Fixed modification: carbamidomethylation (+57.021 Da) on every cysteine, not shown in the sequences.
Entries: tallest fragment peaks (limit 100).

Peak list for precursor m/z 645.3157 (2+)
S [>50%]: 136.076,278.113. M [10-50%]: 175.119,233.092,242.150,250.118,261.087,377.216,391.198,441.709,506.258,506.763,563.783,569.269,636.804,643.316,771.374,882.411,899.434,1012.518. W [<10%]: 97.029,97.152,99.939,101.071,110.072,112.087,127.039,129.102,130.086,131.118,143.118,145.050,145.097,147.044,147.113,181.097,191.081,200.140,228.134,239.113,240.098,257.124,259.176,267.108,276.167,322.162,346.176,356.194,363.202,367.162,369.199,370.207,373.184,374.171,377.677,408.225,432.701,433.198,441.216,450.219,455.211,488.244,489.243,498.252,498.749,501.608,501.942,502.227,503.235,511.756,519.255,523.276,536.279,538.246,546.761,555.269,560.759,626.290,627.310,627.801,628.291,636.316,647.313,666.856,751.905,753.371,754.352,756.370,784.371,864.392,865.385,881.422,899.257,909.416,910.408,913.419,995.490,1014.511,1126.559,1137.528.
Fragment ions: 101.07 [imm Q] | 110.07 [imm H] | 112.09 [imm R-NH3] | 136.08 [imm Y] | 175.12 [y1] | 200.14 [int NL-CO] | 228.13 [int NL] | 239.11 [int HE-CO] | 242.15 [int LQ] | 250.12 [a2] | 257.12 [int QQ] | 261.09 [b2-NH3] | 267.11 [int HE] | 276.17 [y2] | 278.11 [b2] | 322.16 [y5++] | 356.19 [int NLQ] | 363.20 [a3] | 370.21 [int LQQ] | 373.18 [b3-H2O] | 374.17 [b3-NH3] | 377.22 [y3] | 377.68 [y6-NH3++] | 391.20 [b3] | 441.22 [y7-H2O++] | 441.71 [y7-NH3++] | 450.22 [y7++] | 488.24 [y4-H2O] | 498.25 [y8-NH3++] | 502.23 [b4-NH3] | 506.26 [y4] | 506.76 [y8++] | 519.26 [b4] | 555.27 [y9-NH3++] | 563.78 [y9++] | 626.29 [y5-NH3] | 636.32 [precursor-H2O++] | 636.80 [precursor-NH3++] | 643.32 [y5] | 647.31 [b5] | 753.37 [y6-H2O] | 754.35 [y6-NH3] | 771.37 [y6] | 784.37 [b6] | 881.42 [y7-H2O] | 882.41 [y7-NH3] | 899.43 [y7] | 913.42 [b7] | 995.49 [y8-NH3] | 1012.52 [y8] | 1126.56 [y9]
Peptide candidates:
  YNLQQHETTR | 0.99
Elemental formula: C54H84N18O19
Calculated monoisotopic mass: 1288.6160 Da
Bond coverage: 9 of 9
Protein match: Vitellogenin A (VgA, A0A1L5LBJ0)
Protein positions: 1088-1097

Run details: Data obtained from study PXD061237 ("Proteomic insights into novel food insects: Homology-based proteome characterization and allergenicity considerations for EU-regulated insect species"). Dried whole insects milled to powder; heterogeneous phase digestion with trypsin after TCEP reduction and IAA alkylation; nano-HPLC C18 (short 12 min or long 92 min gradient), Q Exactive DDA top 10. Conditions of this sample: material: dried whole insect powder. Enzyme used for proteolysis: trypsin. Instrument = Q Exactive HF.